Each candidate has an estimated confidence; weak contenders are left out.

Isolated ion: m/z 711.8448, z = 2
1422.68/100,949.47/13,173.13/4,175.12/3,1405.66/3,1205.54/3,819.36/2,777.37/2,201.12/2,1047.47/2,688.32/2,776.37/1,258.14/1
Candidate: SLGTDLMNEMRR [fairly confident]
Chemical formula: C56H99N19O20S2
Explained intensity: 95%
Cleavages seen: 4 of 11
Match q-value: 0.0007
Taxon: Homo sapiens
Order not shown by the fragments: S1-L2, T4-D5, L6-R11
Fragment annotation:
m/z 173.13: a2
m/z 175.12: y1
m/z 201.12: b2
m/z 258.14: b3
m/z 688.32: y5-NH3
m/z 819.36: y6-NH3
m/z 949.47: y7
m/z 1047.47: y8-NH3
m/z 1205.54: y10-NH3
m/z 1422.68: parent

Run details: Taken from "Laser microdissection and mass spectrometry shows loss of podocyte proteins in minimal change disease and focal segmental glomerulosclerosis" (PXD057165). Source organism: Homo sapiens. Observational proteomic study comparing podocyte proteins in laser-microdissected glomeruli from kidney biopsies of adults with minimal change disease and primary focal segmental glomerulosclerosis against membranous nephropathy (proteinuric control) and time-zero kidney transplant biopsies (nonproteinuric control). Each case was processed and analysed separately by label-free LC-MS/MS. Experimental condition: material: kidney glomeruli (laser-microdissected, FFPE biopsy); clinical group: membranous nephropathy. Digestion protease: trypsin. Data acquired on Q Exactive.